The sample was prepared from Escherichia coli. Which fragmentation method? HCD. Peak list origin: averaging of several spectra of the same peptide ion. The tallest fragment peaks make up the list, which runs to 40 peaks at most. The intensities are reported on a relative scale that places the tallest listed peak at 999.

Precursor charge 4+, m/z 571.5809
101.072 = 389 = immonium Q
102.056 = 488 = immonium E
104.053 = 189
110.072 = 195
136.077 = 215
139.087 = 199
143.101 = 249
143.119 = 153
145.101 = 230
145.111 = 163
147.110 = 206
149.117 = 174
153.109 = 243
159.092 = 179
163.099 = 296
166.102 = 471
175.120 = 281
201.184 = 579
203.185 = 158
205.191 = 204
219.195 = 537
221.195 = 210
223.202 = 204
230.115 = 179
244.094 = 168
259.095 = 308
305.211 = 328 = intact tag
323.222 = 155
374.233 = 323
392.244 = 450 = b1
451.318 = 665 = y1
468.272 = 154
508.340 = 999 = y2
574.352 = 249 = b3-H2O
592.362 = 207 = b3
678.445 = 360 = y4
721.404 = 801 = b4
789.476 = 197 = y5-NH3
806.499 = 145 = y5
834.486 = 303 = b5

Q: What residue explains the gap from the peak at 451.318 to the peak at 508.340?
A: Taking the difference yields 57.022, in agreement with glycine (G), residue mass 57.021.

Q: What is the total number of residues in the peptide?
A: 16 residues long.

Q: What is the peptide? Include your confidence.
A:
  [iTRAQ8plex]-SISEITQDSLVQGLGK[iTRAQ8plex] | 0.99

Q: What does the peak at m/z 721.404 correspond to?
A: The peak at m/z 721.404 is the ion b4, which here means the first 4 residues (SISE), charge 1+.

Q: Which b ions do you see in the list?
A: b1, b3, b4 and b5.

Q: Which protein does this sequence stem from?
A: L-lactate dehydrogenase (lldD, P33232), residues 366 to 381.

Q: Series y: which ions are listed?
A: y1, y2, y4 and y5.